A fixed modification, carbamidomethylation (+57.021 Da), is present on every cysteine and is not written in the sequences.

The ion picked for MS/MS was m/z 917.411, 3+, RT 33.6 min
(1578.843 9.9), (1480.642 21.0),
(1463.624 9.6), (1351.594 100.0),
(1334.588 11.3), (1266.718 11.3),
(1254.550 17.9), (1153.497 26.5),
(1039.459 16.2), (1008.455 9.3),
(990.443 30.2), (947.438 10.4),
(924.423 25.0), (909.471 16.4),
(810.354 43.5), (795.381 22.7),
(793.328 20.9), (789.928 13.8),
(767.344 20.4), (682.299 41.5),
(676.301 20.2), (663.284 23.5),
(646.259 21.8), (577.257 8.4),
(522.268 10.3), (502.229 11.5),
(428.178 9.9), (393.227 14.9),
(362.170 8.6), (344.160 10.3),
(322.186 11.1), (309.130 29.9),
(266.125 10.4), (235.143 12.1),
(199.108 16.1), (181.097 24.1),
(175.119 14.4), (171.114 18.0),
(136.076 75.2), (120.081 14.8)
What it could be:
1. (carb)-HQPQEFPTYVEPTNDEICEAFR, probability 90%
Molecular formula: C120H172N32O41S; Share of listed intensity explained: 86%; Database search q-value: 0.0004; Neutral mass: 2749.211 Da; Residues the ladder does not order: H1-Q2, P3-E5, P7-T8, Y9-V10
Peak annotations: 175.12 (y1), 322.19 (y2), 393.23 (y3), 522.27 (y4), 682.30 (y5), 795.38 (y6), 924.42 (y7), 1039.46 (y8), 1153.50 (y9), 577.26 (y9++), 1254.55 (y10), 1351.59 (y11), 676.30 (y11++), 1480.64 (y12), 309.13 (b2), 663.28 (b5), 810.35 (b6), 1008.46 (b8), 1463.62 (y12-NH3), 646.26 (b5-NH3), 793.33 (b6-NH3), 990.44 (b8-H2O), 171.11 (int. PT-CO), 181.10 (int. PT-H2O), 199.11 (int. PT), 344.16 (int. PTY-H2O), 362.17 (int. PTY), 428.18 (int. PTND), 502.23 (int. PQEF), 120.08 (imm F), 136.08 (imm Y)

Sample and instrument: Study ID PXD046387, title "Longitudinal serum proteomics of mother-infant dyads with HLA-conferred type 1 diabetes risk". Taxon: Homo sapiens. Recorded for this sample: material: serum; clinical group: HLA-conferred type 1 diabetes risk; time: time of delivery. Protease used: trypsin. Mass spectrometer Q Exactive HF, fragmentation HCD.